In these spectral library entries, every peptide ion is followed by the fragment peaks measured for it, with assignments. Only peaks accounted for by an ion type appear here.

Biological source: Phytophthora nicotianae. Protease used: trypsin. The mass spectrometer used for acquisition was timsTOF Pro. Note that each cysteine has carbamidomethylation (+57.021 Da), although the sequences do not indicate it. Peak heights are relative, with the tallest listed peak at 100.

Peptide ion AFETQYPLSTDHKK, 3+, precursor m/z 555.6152
230.11 2 <int. TQ>; 264.14 1 <int. QY-28>;
292.13 2 <int. QY>; 393.18 2 <int. TQY>;
412.27 2 <y3>; 454.26 2 <y8-18^2>;
514.25 3 <int. PLSTD>; 522.22 2 <int. ETQY>;
559.25 3 <b5-18>; 608.83 9 <y10^2>;
628.34 8 <y5>; 714.86 22 <y12-18^2>;
715.37 34 <y6>; 740.33 5 <b6>;
788.39 2 <y13-18^2>; 828.47 5 <y7>;
907.51 6 <y8-18>; 925.51 58 <y8>;
1070.57 5 <y9-18>; 1088.57 25 <y9>;
1198.61 9 <y10-18>; 1199.60 5 <y10-17>;
1299.67 6 <y11-18>; 1317.68 45 <y11>;
1446.73 100 <y12>; 1593.80 29 <y13>
ID confidence: 99%

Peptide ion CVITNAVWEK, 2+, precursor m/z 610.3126
215.14 5 <int. IT>; 232.11 16 <a2>;
260.11 12 <b2>; 276.15 5 <y2>;
474.24 5 <b4>; 561.30 5 <y4>;
570.28 4 <b5-18>; 632.34 6 <y5>;
746.39 24 <y6>; 829.41 4 <y7-18>;
847.43 79 <y7>; 927.44 2 <b8-17>;
942.51 6 <y8-18>; 943.49 3 <y8-17>;
960.52 100 <y8>; 1059.59 6 <y9>
ID confidence: 99%

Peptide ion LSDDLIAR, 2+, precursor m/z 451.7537
246.16 1 <y2>; 342.21 1 <y3-17>;
359.24 5 <y3>; 431.18 3 <b4>;
472.33 12 <y4>; 587.35 15 <y5>;
702.38 49 <y6>; 771.41 6 <y7-18>;
789.41 100 <y7>; 902.49 5 <parent>
ID confidence: 99%

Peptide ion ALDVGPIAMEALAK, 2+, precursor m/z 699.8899
300.16 11 <b3>; 371.23 18 <a4>;
399.23 4 <b4>; 662.35 11 <y6>;
733.40 27 <y7>; 846.48 3 <y8>;
943.53 98 <y9>; 1000.55 100 <y10>;
1099.62 20 <y11>; 1214.65 21 <y12>;
1398.78 14 <parent>
ID confidence: 99%

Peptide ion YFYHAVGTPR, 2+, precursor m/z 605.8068
529.32 30 <y5>; 583.27 15 <a4>;
600.35 100 <y6>; 611.26 18 <b4>;
682.30 16 <b5>; 737.41 53 <y7>;
781.38 30 <b6>; 900.47 61 <y8>
ID confidence: 99%